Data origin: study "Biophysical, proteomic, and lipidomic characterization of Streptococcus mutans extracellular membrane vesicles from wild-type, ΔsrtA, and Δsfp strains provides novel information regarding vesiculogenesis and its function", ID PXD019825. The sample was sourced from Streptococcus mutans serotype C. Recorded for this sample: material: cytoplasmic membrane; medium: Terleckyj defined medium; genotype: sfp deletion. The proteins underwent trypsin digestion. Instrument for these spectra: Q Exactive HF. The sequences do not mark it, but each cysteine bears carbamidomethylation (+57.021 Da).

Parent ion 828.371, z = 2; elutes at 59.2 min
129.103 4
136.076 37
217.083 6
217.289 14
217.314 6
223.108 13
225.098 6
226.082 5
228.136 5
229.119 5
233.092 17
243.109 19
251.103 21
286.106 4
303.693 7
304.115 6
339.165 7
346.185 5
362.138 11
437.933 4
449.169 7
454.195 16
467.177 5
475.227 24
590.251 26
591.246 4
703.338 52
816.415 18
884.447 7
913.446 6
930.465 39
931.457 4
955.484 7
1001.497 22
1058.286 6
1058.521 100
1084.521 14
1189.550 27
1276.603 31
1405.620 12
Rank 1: YSESMGANILDENGR
How sure: confident
Source protein: Proline--tRNA ligase (proS, Q8DSJ9) | Residues: 455-469 | Species: Streptococcus mutans
Annotated peaks:
136.076 → imm. Y
217.083 → internal SE
223.108 → a2
228.136 → internal NI
229.119 → internal LD
233.092 → b2-H2O
243.109 → internal GAN
251.103 → b2
286.106 → internal SES-H2O
304.115 → internal SES
346.185 → y3
362.138 → b3-H2O
449.169 → b4-H2O
467.177 → b4
475.227 → y4
590.251 → y5
703.338 → y6
816.415 → y7
913.446 → y8-NH3
930.465 → y8
1001.497 → y9
1058.521 → y10
1189.550 → y11
1276.603 → y12
1405.620 → y13